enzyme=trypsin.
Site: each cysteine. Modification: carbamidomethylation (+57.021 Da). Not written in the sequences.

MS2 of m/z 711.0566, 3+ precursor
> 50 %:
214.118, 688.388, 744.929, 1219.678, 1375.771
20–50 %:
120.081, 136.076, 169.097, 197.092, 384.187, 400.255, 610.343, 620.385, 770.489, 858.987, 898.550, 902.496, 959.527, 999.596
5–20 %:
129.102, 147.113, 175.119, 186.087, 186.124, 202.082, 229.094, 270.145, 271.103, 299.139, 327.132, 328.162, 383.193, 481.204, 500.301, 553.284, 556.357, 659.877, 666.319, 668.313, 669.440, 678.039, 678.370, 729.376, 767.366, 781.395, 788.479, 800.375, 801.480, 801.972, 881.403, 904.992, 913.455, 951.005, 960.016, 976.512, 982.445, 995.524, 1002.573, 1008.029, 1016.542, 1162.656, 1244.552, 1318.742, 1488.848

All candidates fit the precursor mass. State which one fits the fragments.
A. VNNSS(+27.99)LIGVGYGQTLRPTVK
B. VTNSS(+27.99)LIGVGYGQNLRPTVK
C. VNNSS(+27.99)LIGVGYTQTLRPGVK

C.

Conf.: 0.85
Peak identities: 147.11: y1, 400.26: y4, 556.36: y5, 669.44: y6, 770.49: y7, 898.55: y8, 999.60: y9, 500.30: y9^2, 1162.66: y10, 1219.68: y11, 610.34: y11^2, 1318.74: y12, 659.88: y12^2, 1375.77: y13, 688.39: y13^2, 1488.85: y14, 744.93: y14^2, 801.48: y15^2, 858.99: y16^2, 902.50: y17^2, 959.53: y18^2, 1016.54: y19^2, 214.12: b2, 328.16: b3, 129.10: y1-H2O, 951.01: y18-NH3^2, 1008.03: y19-NH3^2, 197.09: b2-NH3, 186.12: a2, 202.08: internal-NS, 229.09: internal-NN, 136.08: Imm-Y